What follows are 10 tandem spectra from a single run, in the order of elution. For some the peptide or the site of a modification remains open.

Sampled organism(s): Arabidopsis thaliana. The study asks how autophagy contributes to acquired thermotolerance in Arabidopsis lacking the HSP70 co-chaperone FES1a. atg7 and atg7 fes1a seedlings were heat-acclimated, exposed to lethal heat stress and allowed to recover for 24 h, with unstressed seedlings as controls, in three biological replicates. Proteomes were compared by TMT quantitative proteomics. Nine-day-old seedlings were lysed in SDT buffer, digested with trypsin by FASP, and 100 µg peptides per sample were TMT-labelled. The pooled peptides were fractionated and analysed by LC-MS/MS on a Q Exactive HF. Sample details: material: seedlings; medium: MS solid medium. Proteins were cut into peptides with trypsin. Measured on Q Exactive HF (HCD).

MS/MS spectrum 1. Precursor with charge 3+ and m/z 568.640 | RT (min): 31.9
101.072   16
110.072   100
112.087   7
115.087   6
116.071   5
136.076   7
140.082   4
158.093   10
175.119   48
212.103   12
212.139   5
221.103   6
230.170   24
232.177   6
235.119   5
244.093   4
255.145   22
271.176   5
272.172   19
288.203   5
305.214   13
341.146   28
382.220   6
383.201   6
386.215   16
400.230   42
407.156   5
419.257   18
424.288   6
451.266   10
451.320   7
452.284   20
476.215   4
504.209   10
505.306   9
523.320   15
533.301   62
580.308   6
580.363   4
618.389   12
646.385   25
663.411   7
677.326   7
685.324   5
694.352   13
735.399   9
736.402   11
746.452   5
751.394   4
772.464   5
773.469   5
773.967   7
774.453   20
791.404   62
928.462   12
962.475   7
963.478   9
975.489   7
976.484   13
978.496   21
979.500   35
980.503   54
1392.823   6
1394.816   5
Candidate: (+304.21)-NNLQHPNEYIR selected as M+2
Conf.: 0.99
PTMs: a TMTpro tag on the N-terminus
Stretches of unproven order: none
Fragment annotation: y1 175.119, y2 288.203, y3 451.266, y4 580.308, y5 694.352, y6 791.404, y7 928.462, b1 419.257, b2 533.301, b3 646.385, y1-NH3 158.093, y2-NH3 271.176, y5-NH3 677.326, a2 505.306, a3 618.389, int. PN 212.103, int. HP 235.119, int. NE 244.093, int. PNE 341.146, int. NEY 407.156, int. PNEY 504.209, Q immonium 101.072, H immonium 110.072, R-NH3 immonium 112.087, Y immonium 136.076, whole tag 305.214

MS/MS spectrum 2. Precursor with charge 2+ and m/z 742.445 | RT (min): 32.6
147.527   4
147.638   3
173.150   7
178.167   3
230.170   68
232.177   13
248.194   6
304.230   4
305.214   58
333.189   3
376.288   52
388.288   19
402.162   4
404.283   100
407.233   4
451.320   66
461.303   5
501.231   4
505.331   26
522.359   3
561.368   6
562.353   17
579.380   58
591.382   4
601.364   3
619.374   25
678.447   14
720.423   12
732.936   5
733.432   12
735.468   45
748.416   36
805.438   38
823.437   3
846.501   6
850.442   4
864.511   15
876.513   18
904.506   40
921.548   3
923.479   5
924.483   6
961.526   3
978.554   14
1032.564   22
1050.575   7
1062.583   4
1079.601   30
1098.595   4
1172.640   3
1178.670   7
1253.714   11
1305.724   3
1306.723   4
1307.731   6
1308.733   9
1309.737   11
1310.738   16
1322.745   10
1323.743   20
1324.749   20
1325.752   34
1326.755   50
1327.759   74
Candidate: (+304.21)-VTNEGVQK(+304.21) selected as M+1
Conf.: 0.99
PTMs: a TMTpro tag on the N-terminus and a TMTpro tag on K8
Stretches of unproven order: none
Fragment annotation: y1 451.320, y2 579.380, y3 678.447, y4 735.468, y5 864.511, y6 978.554, y7 1079.601, b1 404.283, b2 505.331, b3 619.374, b4 748.416, b5 805.438, b6 904.506, b7 1032.564, y2-H2O 561.368, y2-NH3 562.353, y5-H2O 846.501, y6-NH3 961.526, y7-NH3 1062.583, b3-H2O 601.364, a1 376.288, a3 591.382, a4 720.423, a6 876.513, precursor-H2O++ 732.936, precursor-NH3++ 733.432, int. TNEG 402.162, whole tag 305.214

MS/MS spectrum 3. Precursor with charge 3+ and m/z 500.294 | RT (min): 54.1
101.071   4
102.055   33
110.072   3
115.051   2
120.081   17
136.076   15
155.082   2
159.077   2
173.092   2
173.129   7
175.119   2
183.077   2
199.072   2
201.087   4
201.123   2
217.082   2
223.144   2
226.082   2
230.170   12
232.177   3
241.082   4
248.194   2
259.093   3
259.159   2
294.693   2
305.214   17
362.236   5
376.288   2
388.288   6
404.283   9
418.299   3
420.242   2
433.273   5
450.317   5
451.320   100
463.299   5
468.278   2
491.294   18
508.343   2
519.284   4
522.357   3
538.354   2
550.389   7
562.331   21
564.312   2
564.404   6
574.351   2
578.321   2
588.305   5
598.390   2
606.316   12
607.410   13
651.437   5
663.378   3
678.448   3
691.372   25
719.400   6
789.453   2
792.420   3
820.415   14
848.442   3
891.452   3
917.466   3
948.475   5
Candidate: (+304.21)-WAEEAGVK(+304.21) selected as M+1
Conf.: 0.99
PTMs: a TMTpro tag on the N-terminus and a TMTpro tag on K8
Stretches of unproven order: none
Fragment annotation: y1 451.320, y2 550.389, y3 607.410, y4 678.448, b1 491.294, b2 562.331, b3 691.372, b4 820.415, b5 891.452, b6 948.475, a1 463.299, a3 663.378, a4 792.420, int. AE-CO 173.092, int. AE-H2O 183.077, int. AE 201.087, int. EE-H2O 241.082, int. EE 259.093, E immonium 102.055, whole tag 305.214

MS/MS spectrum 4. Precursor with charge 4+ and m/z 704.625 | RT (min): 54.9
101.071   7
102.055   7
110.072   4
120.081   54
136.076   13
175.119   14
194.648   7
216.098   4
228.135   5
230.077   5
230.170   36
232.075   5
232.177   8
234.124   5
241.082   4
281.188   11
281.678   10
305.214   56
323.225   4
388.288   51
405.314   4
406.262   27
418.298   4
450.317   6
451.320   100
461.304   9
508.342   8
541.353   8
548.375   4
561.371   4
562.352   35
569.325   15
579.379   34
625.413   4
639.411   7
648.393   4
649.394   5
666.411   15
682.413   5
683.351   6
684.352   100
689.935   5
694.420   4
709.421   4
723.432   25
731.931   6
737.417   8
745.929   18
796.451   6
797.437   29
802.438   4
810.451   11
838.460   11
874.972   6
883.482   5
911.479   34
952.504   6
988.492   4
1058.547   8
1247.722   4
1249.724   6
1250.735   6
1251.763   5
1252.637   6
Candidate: (+304.21)-TYDLNFK(+304.21)EENNN(+0.98)GSQK(+304.21) selected as M+1
Conf.: 0.85
Alternatives: something else (confidence 0.15)
PTMs: a TMTpro tag on the N-terminus, a TMTpro tag on K7, deamidation on N12 and a TMTpro tag on K16
Stretches of unproven order: none
Fragment annotation: y1 451.320, y2 579.379, y3 666.411, y4 723.432, y5 838.460, y6 952.504, b1 406.262, b2 569.325, b3 684.352, b4 797.437, b5 911.479, b6 1058.547, b7++ 745.929, b8++ 810.451, b9++ 874.972, y2-H2O 561.371, y2-NH3 562.352, y2-NH3++ 281.678, b7-NH3++ 737.417, a5 883.482, int. SQ 216.098, int. LN 228.135, int. NN(+0.98) 230.077, int. NFK(+304.21) 694.420, int. FK(+304.21)E 709.421, Q immonium 101.071, E immonium 102.055, F immonium 120.081, Y immonium 136.076, whole tag 305.214

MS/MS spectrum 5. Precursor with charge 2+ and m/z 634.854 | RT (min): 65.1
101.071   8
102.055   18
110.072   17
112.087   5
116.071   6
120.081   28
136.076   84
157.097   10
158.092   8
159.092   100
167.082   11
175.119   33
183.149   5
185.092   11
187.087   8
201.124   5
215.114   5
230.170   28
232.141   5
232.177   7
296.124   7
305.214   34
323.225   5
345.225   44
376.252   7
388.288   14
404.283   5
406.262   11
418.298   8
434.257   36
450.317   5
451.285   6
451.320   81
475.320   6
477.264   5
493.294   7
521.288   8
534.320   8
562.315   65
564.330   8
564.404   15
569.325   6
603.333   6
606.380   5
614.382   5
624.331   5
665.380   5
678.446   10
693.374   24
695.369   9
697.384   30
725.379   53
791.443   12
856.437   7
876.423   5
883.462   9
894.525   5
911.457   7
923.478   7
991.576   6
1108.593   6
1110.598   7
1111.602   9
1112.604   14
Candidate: (+304.21)-GDFAIDIGR selected as M+1
Conf.: 0.99
PTMs: a TMTpro tag on the N-terminus
Stretches of unproven order: G1-D2, I5-D6
Fragment annotation: y1 175.119, y2 232.141, y3 345.225, y7 791.443, b2 477.264, b3 624.331, b4 695.369, b6 923.478, y1-NH3 158.092, y2-NH3 215.114, R-NH3 immonium 112.087, F immonium 120.081, whole tag 305.214

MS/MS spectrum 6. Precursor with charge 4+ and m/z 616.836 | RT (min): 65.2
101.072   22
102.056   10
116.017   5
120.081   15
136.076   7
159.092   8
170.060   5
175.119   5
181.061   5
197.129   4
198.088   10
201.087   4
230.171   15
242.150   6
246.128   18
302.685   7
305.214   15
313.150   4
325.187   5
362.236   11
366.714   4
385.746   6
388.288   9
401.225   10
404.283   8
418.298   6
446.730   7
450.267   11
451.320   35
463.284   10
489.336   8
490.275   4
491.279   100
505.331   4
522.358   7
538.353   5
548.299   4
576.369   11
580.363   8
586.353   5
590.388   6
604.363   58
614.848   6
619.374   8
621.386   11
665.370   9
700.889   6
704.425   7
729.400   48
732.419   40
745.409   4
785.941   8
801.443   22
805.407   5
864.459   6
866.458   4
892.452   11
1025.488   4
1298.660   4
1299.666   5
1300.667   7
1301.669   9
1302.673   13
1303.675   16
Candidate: (+304.21)-GELQC(+57.02)IGATTLDEYRK(+304.21) selected as M+2
Conf.: 0.50
Alternatives: (+304.21)-GELQC(+57.02)IGATTIDEYRK(+304.21) selected as M+2 (confidence 0.50)
These differ only by I and L, which have the same mass.
Fragment annotation (best match): y1 451.320, y3++ 385.746, y4++ 450.267, y7++ 614.848, y8++ 665.370, y9++ 700.889, y10++ 729.400, y11++ 785.941, b1 362.236, b2 491.279, b3 604.363, b4 732.419, b5 892.452, b3-H2O 586.353, a2 463.284, a3 576.369, a4 704.425, a5 864.459, int. LQ 242.150, Q immonium 101.072, E immonium 102.056, Y immonium 136.076, whole tag 305.214

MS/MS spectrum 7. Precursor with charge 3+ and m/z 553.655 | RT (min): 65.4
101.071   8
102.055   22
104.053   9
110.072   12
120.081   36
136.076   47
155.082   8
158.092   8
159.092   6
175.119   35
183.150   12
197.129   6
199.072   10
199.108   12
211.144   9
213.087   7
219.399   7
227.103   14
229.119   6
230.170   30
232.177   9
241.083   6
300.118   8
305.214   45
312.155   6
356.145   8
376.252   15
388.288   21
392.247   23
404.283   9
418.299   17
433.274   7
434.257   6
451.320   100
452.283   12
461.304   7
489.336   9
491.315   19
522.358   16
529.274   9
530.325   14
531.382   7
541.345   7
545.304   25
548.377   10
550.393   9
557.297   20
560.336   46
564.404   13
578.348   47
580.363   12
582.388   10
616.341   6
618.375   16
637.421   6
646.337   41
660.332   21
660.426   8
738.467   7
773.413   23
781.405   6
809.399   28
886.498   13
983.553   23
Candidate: (+304.21)-SVSPPLIDLQER selected as M+1
Conf.: 0.99
PTMs: a TMTpro tag on the N-terminus
Stretches of unproven order: L9-E11
Fragment annotation: y1 175.119, y4 545.304, y5 660.332, y6 773.413, y7 886.498, y8 983.553, b1 392.247, b2 491.315, b3 578.348, y1-NH3 158.092, b3-H2O 560.336, Q immonium 101.071, E immonium 102.055, whole tag 305.214

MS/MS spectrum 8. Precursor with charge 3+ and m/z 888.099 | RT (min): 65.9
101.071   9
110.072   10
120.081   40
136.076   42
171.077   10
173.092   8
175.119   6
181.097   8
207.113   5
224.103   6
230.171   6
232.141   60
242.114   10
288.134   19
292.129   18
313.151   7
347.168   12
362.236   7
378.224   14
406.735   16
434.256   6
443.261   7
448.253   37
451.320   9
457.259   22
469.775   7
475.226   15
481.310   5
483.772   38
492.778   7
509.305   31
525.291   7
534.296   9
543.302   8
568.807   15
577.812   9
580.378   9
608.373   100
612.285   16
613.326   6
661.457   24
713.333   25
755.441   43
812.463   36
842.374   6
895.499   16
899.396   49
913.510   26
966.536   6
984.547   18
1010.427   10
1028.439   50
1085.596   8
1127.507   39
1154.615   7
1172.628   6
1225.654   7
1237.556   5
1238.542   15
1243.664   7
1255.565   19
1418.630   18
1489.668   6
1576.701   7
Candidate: (+304.21)-GFVFGTATSAYQVEGETHQDGR selected as M+1
Conf.: 0.99
PTMs: a TMTpro tag on the N-terminus
Stretches of unproven order: none
Fragment annotation: y1 175.119, y2 232.141, y3 347.168, y4 475.226, y5 612.285, y6 713.333, y7 842.374, y8 899.396, y9 1028.439, y10 1127.507, y11 1255.565, y12 1418.630, y13 1489.668, y14 1576.701, b1 362.236, b2 509.305, b3 608.373, b4 755.441, b5 812.463, b6 913.510, b7 984.547, b8 1085.596, b9 1172.628, b10 1243.664, y9-H2O 1010.427, y11-H2O 1237.556, y11-NH3 1238.542, b6-H2O 895.499, b7-H2O 966.536, b9-H2O 1154.615, b10-H2O 1225.654, a2 481.310, a3 580.378, int. TA 173.092, int. YQ 292.129, Q immonium 101.071, H immonium 110.072, F immonium 120.081, Y immonium 136.076

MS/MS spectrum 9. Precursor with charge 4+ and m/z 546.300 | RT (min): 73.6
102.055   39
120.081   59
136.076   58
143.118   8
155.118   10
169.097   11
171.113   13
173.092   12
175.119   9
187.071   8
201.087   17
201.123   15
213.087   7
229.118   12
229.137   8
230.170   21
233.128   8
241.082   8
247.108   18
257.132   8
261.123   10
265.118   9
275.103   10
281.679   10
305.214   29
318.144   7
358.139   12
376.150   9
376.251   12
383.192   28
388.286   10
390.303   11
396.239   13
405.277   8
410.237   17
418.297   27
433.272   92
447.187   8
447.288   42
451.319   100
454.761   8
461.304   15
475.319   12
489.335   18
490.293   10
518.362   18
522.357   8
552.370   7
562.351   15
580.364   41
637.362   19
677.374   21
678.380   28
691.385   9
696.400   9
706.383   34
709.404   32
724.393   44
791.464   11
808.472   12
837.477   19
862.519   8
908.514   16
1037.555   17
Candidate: (+304.21)-QFGSLAEYTAVEEK(+304.21) selected as M+2
Conf.: 0.99
PTMs: a TMTpro tag on the N-terminus and a TMTpro tag on K14
Stretches of unproven order: F2-G3, Y8-A10
Fragment annotation: y1 451.319, y2 580.364, y3 709.404, y4 808.472, b1 433.272, b3 637.362, b4 724.393, b5 837.477, b6 908.514, b7 1037.555, y2-H2O 562.351, y2-H2O++ 281.679, b4-H2O 706.383, a1 405.277, a4 696.400, int. AV-CO 143.118, int. AV 171.113, int. TA 173.092, int. AE 201.087, int. SL 201.123, int. VE 229.118, int. YT-H2O 247.108, int. YT 265.118, E immonium 102.055, F immonium 120.081, Y immonium 136.076, whole tag 305.214

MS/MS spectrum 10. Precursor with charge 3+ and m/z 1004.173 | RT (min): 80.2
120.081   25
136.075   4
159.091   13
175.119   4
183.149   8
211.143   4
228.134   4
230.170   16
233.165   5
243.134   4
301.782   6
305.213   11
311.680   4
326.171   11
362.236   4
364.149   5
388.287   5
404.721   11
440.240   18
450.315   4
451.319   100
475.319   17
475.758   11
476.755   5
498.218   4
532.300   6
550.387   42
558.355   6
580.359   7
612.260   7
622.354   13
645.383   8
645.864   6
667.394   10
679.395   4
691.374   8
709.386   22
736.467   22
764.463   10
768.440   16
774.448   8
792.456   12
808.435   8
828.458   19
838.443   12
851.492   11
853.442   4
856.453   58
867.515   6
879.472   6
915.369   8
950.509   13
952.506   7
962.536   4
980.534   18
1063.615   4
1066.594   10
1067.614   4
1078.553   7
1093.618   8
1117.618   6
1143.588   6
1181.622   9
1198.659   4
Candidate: (+304.21)-GLM(+15.99)SFPLDGNN(+0.98)STDFIEDWVK(+304.21)
Conf.: 0.35
Alternatives: (+304.21)-GLM(+15.99)SFPLDGN(+0.98)NSTDFIEDWVK(+304.21) (confidence 0.35); (+304.21)-GLM(+15.99)SFPLDGNNSTDFIEDWVK(+304.21) selected as M+1 (confidence 0.15)
A deamidated peptide is hard to tell from a heavier isotope of the unmodified one.
Fragment annotation (best match): y1 451.319, y2 550.387, y3 736.467, y4 851.492, y5 980.534, y6 1093.618, b1 362.236, b2 475.319, b3 622.354, b4 709.386, b5 856.453, b7 1066.594, b8 1181.622, b3-CH4SO 558.355, b4-H2O 691.374, b5-CH4SO 792.456, b5-H2O 838.443, b8-CH4SO 1117.618, a5 828.458, int. PL-CO 183.149, int. PL 211.143, int. IE 243.134, int. PLD 326.171, int. TDF 364.149, int. PLDGNN(+0.98) 612.260, F immonium 120.081, W immonium 159.091, whole tag 305.213